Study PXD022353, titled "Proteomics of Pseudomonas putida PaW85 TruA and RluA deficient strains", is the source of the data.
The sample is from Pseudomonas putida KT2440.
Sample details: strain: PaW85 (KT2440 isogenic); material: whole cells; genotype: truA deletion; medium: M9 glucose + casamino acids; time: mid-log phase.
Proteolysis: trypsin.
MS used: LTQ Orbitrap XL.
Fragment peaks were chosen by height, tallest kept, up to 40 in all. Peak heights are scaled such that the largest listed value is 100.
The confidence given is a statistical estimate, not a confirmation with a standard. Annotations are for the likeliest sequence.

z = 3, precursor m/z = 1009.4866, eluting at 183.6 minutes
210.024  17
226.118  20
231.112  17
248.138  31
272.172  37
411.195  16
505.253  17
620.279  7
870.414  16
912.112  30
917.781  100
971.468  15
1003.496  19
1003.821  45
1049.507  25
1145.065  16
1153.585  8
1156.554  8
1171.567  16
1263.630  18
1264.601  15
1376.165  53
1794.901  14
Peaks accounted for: y4 505.253 | y5 620.279 | y7 870.414 | y8 971.468 | y10 1156.554 | y25^2+ 1376.165 | y25^3+ 917.781 | a2 248.138 | p-H2O^3+ 1003.496 | p-NH3^3+ 1003.821 | PQ internal 226.118 | PQGQ internal 411.195
Candidates: {"QFPQGQMLNTLQANGELNATHIDQMAR": "90%"}
Modified residues: none
Precursor error: -3.9 ppm
Backbone bonds with an ion: 6 of 26
Species: Pseudomonas putida
Precursor neutral mass: 3025.438 Da
Stretches of unproven order: Q1-F2, P3-L17, N18-A19, H21-I22, Q24-R27